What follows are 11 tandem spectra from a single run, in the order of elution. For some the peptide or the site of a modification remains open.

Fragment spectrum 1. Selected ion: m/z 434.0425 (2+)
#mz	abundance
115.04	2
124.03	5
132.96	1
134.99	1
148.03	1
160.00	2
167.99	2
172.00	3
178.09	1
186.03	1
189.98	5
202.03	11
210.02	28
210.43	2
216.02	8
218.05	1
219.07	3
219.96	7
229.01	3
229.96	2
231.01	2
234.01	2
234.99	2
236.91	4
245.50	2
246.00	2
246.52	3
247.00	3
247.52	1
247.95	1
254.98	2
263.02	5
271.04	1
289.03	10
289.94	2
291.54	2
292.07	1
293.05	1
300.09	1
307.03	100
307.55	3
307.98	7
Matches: no peptide assigned

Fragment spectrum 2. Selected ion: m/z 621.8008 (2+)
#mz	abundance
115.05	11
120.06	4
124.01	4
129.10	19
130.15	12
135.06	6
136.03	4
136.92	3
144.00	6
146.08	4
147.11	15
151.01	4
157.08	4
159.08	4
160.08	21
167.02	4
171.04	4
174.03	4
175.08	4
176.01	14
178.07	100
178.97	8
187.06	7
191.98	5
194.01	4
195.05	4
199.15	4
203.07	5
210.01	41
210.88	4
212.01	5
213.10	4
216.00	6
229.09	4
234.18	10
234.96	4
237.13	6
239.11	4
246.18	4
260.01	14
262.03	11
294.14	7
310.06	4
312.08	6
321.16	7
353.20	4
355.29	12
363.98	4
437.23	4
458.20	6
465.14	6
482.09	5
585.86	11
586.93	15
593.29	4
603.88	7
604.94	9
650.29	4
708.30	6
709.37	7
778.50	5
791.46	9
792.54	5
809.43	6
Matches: not identified

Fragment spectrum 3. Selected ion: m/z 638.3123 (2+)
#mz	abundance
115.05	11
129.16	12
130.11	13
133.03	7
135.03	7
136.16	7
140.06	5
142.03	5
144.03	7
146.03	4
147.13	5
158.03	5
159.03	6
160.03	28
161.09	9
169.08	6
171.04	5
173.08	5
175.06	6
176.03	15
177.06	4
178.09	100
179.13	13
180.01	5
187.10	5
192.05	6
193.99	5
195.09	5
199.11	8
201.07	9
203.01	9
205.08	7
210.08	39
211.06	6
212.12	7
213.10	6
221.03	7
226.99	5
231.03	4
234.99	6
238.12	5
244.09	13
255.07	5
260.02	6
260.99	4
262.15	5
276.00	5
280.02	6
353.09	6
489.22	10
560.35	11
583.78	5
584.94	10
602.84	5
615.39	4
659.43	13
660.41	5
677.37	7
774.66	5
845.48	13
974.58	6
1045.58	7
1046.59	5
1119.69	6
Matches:
* ETAEADVASLNR [probable, 90%]
Modifications: none; Bond coverage: 7 of 11
Explained peaks: 175.06 -> y1, 489.22 -> y4, 560.35 -> y5, 659.43 -> y6, 845.48 -> y8, 974.58 -> y9, 1045.58 -> y10, 231.03 -> b2, 158.03 -> y1-NH3, 203.01 -> a2, 660.41 -> y6 M+1, 1046.59 -> y10 M+1

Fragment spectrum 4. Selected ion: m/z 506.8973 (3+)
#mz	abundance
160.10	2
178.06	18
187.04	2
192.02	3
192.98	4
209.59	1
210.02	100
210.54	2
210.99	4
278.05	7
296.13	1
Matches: no reliable match

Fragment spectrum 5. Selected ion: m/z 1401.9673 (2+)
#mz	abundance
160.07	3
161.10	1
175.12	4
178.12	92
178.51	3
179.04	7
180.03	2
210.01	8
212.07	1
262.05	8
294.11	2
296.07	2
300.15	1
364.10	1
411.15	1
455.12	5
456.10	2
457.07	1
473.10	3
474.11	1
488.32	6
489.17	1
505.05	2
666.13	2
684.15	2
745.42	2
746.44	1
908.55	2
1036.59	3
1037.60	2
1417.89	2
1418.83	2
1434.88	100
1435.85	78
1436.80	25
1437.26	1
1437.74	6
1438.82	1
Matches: unidentified

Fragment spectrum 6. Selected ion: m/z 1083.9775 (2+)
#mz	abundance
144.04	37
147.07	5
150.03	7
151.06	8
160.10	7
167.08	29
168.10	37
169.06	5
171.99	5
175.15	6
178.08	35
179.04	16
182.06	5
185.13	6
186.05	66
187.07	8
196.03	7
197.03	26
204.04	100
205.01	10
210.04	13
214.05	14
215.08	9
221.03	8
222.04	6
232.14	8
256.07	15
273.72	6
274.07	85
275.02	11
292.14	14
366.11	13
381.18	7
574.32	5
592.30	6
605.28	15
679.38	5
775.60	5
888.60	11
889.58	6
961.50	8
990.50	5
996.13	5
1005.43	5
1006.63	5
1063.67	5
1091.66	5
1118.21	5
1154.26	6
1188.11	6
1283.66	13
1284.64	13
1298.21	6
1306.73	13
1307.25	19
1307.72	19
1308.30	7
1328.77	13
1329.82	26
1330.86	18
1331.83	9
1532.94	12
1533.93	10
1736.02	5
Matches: none found

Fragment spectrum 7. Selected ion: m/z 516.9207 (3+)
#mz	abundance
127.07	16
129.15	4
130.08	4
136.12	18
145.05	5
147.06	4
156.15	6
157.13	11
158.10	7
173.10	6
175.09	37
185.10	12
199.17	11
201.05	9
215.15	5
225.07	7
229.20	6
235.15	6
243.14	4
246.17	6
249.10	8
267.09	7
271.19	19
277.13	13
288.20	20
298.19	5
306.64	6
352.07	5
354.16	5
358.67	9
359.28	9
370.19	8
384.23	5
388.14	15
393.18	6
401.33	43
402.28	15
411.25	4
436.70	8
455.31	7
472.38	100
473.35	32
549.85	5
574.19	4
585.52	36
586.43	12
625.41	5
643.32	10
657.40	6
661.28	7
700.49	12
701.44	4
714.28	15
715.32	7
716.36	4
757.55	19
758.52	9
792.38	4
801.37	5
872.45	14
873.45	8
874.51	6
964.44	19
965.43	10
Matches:
* YSHEGSMGDIALLR [secure, 99%]
Modifications: none; Bond coverage: 10 of 13
Explained peaks: 175.09 -> y1, 288.20 -> y2, 401.33 -> y3, 472.38 -> y4, 585.52 -> y5, 700.49 -> y6, 757.55 -> y7, 388.14 -> b3, 574.19 -> b5, 661.28 -> b6, 792.38 -> b7, 964.44 -> b9, 157.13 -> y1-H2O, 271.19 -> y2-NH3, 455.31 -> y4-NH3, 643.32 -> b6-H2O, 136.12 -> immonium Y, 402.28 -> y3 M+1, 473.35 -> y4 M+1, 586.43 -> y5 M+1, 701.44 -> y6 M+1, 758.52 -> y7 M+1, 965.43 -> b9 M+1

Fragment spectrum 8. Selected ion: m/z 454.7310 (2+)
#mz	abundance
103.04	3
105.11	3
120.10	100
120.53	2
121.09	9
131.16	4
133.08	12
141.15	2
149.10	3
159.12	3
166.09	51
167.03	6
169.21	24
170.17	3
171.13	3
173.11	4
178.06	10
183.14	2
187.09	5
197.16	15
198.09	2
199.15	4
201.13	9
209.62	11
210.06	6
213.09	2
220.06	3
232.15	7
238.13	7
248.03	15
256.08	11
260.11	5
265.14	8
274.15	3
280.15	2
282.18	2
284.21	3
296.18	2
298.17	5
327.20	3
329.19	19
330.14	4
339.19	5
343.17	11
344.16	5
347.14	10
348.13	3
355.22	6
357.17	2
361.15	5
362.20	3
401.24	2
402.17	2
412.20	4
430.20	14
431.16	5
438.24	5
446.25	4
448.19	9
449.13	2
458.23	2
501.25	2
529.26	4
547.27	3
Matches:
* VSC(+57.02)VTPVF [probable, 90%]
Modifications: carbamidomethylation on C3; Bond coverage: 5 of 7
Explained peaks: 166.09 -> y1, 265.14 -> y2, 187.09 -> b2, 347.14 -> b3, 547.27 -> b5, 169.21 -> b2-H2O, 329.19 -> b3-H2O, 529.26 -> b5-H2O, 159.12 -> a2, 120.10 -> immonium F

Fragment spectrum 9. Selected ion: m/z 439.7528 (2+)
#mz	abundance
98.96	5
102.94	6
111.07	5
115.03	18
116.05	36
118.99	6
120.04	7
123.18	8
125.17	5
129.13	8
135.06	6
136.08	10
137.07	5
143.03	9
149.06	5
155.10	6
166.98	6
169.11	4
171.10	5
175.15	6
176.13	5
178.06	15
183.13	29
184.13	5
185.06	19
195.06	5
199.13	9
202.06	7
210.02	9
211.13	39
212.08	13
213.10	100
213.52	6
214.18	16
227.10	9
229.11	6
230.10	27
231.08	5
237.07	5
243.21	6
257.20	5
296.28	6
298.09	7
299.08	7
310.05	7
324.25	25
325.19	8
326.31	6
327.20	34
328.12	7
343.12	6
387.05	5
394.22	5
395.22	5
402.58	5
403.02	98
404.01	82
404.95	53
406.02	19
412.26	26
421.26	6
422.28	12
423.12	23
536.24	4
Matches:
* DNPLILPP [favoured, 75%]
Explained peaks: 116.05 -> y1, 213.10 -> y2, 230.10 -> b2, 327.20 -> b3, 310.05 -> b3-NH3, 422.28 -> b4-H2O, 423.12 -> b4-NH3, 536.24 -> b5-NH3, 202.06 -> a2, 299.08 -> a3

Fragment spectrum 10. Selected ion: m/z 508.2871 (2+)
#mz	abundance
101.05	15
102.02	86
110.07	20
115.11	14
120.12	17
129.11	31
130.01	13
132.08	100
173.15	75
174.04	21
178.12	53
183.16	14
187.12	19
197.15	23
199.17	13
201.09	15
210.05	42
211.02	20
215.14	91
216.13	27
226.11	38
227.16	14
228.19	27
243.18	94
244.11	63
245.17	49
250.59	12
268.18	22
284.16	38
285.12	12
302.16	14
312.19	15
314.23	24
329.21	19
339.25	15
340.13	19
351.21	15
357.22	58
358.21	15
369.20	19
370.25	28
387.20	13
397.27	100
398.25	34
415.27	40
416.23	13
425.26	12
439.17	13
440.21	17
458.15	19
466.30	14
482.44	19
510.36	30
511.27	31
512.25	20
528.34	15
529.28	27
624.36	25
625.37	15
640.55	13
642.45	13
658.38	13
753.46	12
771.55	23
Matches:
* LEATINELI [probable, 95%]
Modifications: none; Bond coverage: 7 of 8
Explained peaks: 132.08 -> y1, 243.18 -> b2, 314.23 -> b3, 415.27 -> b4, 528.34 -> b5, 642.45 -> b6, 771.55 -> b7, 397.27 -> b4-H2O, 510.36 -> b5-H2O, 624.36 -> b6-H2O, 753.46 -> b7-H2O, 215.14 -> a2, 398.25 -> b4-H2O M+1, 416.23 -> b4 M+1

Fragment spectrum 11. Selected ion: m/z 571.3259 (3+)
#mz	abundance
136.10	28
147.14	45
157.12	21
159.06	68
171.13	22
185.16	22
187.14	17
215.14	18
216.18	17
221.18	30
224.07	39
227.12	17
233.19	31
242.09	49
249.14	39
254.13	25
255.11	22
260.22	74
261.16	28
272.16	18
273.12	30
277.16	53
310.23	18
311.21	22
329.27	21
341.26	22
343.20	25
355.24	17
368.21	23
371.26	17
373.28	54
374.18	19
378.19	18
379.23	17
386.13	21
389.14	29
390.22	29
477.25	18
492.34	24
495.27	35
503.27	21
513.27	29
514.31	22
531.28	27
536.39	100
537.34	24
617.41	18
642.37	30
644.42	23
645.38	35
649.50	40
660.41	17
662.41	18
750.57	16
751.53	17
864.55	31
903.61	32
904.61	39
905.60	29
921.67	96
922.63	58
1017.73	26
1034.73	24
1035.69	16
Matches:
* SAIGTTFLGNTIYLLK [secure, 99%]
Modifications: none; Bond coverage: 13 of 15
Explained peaks: 147.14 -> y1, 260.22 -> y2, 373.28 -> y3, 187.14 -> y3 2+, 536.39 -> y4, 649.50 -> y5, 750.57 -> y6, 864.55 -> y7, 921.67 -> y8, 1034.73 -> y9, 159.06 -> b2, 272.16 -> b3, 329.27 -> b4, 531.28 -> b6, 254.13 -> b3-H2O, 311.21 -> b4-H2O, 513.27 -> b6-H2O, 660.41 -> b7-H2O, 503.27 -> a6, 136.10 -> immonium Y, 374.18 -> y3 M+1, 537.34 -> y4 M+1, 922.63 -> y8 M+1, 1035.69 -> y9 M+1

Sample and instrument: Enzyme: trypsin. The experiment used HCD for fragmentation. MS2 resolution: low (0.5 m/z tolerance).